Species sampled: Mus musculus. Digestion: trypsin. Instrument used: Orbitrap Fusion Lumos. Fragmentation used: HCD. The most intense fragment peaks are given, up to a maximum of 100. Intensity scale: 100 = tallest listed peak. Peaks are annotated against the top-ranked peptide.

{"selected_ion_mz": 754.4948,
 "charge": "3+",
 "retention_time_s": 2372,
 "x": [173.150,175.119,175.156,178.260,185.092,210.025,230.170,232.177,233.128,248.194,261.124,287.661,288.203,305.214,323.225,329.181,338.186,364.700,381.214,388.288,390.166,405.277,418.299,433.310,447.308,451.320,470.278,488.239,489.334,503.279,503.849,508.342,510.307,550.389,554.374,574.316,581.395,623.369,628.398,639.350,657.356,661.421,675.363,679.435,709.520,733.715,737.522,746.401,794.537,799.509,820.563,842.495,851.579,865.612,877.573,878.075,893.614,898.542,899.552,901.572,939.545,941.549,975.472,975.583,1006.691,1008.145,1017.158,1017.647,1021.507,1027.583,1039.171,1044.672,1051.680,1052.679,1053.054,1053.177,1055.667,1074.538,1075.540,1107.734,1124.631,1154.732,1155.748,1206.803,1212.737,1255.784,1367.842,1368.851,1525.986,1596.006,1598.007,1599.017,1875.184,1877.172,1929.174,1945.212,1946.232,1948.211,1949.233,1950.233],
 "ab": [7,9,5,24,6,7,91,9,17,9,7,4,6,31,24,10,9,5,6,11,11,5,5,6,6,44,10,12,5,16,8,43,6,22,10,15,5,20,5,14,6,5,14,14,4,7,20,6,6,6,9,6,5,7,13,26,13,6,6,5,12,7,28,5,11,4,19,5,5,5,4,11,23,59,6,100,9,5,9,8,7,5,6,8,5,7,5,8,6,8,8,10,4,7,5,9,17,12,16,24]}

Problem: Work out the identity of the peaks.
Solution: 451.32 (y1+); 508.34 (y2+); 623.37 (y3+); 1055.67 (y4+); 1154.73 (y5+); 1255.78 (y6+); 628.40 (y6++); 737.52 (b1+); 794.54 (b2+); 893.61 (b3+); 447.31 (b3++); 1006.69 (b4+); 503.85 (b4++); 1107.73 (b5+); 554.37 (b5++); 1206.80 (b6+); 877.57 (b8++); 433.31 (y1-H2O+); 709.52 (a1+); 865.61 (a3+); 305.21 (tag ion); 878.08 (b8++ M+1)

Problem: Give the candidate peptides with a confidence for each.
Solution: [+304.2071]-K[+304.2071]GVITVK[+304.2071]DGK[+304.2071] - firm

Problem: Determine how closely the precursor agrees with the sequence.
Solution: The mass error is 0.0 ppm, as the calculated m/z is 754.4948.

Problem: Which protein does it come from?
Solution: 60 kDa heat shock protein, mitochondrial (Hspd1, P63038), residues 196 to 205.

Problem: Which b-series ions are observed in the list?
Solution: b1, b2, b3, b4, b5, b6 and b8.